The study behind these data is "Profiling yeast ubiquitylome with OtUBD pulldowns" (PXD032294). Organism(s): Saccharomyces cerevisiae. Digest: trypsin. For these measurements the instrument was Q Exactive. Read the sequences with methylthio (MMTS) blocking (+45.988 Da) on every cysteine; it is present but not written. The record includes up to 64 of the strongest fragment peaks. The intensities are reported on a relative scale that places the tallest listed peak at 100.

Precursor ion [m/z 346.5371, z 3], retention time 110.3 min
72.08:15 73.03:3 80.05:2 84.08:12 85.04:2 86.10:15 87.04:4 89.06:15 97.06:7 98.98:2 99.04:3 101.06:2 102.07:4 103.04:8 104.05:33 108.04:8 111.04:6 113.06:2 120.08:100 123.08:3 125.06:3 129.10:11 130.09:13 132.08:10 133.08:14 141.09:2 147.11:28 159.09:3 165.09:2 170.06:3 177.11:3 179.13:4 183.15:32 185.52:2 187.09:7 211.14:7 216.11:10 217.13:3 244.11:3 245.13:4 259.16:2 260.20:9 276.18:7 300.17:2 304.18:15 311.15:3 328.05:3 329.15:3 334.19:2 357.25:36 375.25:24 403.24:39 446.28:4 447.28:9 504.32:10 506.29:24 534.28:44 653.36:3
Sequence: RFVMFPIK - 0.99
PTMs: none | Elemental formula: C51H80N12O9S | Calculated mass: 1036.5892 Da | Precursor error: +0.3 ppm | Intensity explained: 75% | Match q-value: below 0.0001 | Species: Saccharomyces cerevisiae | Residues whose order the peaks leave open: R1-F2
Peak assignments: 147.11 = y1, 260.20 = y2, 357.25 = y3, 179.13 = y3++, 504.32 = y4, 304.18 = b2, 403.24 = b3, 534.28 = b4, 129.10 = y1-H2O, 130.09 = y1-NH3, 276.18 = a2, 375.25 = a3, 506.29 = a4, 183.15 = PI-CO internal, 211.14 = PI internal, 217.13 = FP-CO internal, 245.13 = FP internal, 72.08 = imm. V, 84.08 = imm. K-NH3, 86.10 = imm. L/I, 104.05 = imm. M, 120.08 = imm. F